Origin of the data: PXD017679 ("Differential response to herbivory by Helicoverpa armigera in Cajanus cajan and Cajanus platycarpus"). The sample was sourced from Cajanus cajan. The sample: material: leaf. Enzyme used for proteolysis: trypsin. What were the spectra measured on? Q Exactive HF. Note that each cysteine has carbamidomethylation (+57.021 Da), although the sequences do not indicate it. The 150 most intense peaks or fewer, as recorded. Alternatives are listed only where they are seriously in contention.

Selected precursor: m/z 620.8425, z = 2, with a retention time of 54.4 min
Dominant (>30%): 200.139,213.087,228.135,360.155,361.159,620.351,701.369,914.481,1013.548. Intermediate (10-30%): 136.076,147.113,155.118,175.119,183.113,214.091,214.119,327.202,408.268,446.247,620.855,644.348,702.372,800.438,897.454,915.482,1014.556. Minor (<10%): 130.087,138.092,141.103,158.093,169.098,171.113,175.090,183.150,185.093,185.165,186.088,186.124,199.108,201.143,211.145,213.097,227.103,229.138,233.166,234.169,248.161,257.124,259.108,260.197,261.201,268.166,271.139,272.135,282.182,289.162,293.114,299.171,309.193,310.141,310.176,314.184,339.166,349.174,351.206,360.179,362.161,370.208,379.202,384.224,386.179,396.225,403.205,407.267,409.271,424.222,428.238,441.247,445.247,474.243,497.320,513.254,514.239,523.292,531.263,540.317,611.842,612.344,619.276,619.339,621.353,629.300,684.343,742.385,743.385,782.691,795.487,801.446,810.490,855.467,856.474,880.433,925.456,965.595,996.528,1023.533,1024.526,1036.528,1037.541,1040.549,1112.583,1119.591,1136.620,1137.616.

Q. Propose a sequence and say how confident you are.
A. NLVNVGLQNNR
Conf.: 99%

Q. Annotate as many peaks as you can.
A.
914.48 → y8
200.14 → a2
701.37 → y6
1013.55 → y9
228.14 → b2
800.44 → y7
327.20 → b3
915.48 → y8 isotope
214.12 → internal-VN
897.45 → y8-NH3
702.37 → y6 isotope
175.12 → y1
1014.56 → y9 isotope
644.35 → y5
531.26 → y4
684.34 → y6-NH3
996.53 → y9-NH3
403.21 → y3
310.18 → b3-NH3
186.12 → internal-VN-CO
514.24 → y4-NH3
309.19 → b3-H2O
299.17 → internal-GLQ
523.29 → b5-NH3
158.09 → y1-NH3
801.45 → y7 isotope
540.32 → b5
441.25 → b4
513.25 → y4-H2O
611.84 → precursor-H2O++
272.14 → y2-NH3
370.21 → internal-VNVG
271.14 → internal-NVG
424.22 → b4-NH3
201.14 → a2 isotope
229.14 → b2 isotope
386.18 → y3-NH3
384.22 → internal-NVGL
289.16 → y2
171.11 → internal-GL

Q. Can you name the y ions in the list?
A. y1, y2, y3, y4, y5, y6, y7, y8 and y9.

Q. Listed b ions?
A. b2, b3, b4 and b5.

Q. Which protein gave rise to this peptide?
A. Receptor protein kinase TMK1 (KK1_029706, A0A151S145), residues 26 to 36.

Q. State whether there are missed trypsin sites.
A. None present.